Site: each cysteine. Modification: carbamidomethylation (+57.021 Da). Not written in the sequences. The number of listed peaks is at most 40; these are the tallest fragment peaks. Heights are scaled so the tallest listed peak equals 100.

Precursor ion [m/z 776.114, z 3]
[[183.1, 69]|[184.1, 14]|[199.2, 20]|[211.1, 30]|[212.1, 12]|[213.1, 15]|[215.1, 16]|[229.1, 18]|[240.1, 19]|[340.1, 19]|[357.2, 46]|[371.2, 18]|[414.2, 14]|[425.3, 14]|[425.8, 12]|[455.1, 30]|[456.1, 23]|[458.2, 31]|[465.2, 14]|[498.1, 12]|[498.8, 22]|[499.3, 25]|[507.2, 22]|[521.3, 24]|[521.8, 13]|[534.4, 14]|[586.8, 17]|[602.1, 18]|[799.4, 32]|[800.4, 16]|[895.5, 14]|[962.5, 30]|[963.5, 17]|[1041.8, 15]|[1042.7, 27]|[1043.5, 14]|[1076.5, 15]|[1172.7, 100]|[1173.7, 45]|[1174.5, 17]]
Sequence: KLEKATQELIPIEDFITPLK
Confidence: firm, 99%
Alternative assignments: none found
Chemical formula: C108H180N24O32
Monoisotopic mass: 2325.3195 Da
Matched intensity: 46%
Protein match: Large ribosomal subunit protein mL40 (MRPL40, Q9NQ50)
Location: 74-93
Protein's organism: Homo sapiens
Precursor neutral mass: 2325.320 Da
Order not shown by the fragments: K1-E3, A5-Q7, P11-I12, D14-I16, P18-K20
Fragment annotation: 1172.7 is y10; 357.2 is y3; 1173.7 is y10 isotope; 799.4 is b7; 458.2 is y4; 962.5 is y8; 499.3 is b4; 521.3 is b9(2+); 498.8 is b13(3+); 371.2 is b3; 963.5 is y8 isotope; 586.8 is y10(2+); 800.4 is b7 isotope; 465.2 is b8(2+)

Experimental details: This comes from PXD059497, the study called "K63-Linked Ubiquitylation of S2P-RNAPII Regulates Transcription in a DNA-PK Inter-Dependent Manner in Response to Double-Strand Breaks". Taxonomy: Homo sapiens. Sample details: strain: U2OS; material: cell lysate immunoprecipitate; treatment: neocarzinostatin; time: 30 min; antibody: S2P-RNAPII; extract: immunoprecipitation, on-bead digestion. Digestion was done with trypsin. Peptides were fragmented with HCD and the spectra were recorded on Orbitrap Fusion Lumos. Low-resolution MS/MS; allow 0.5 m/z on fragment masses.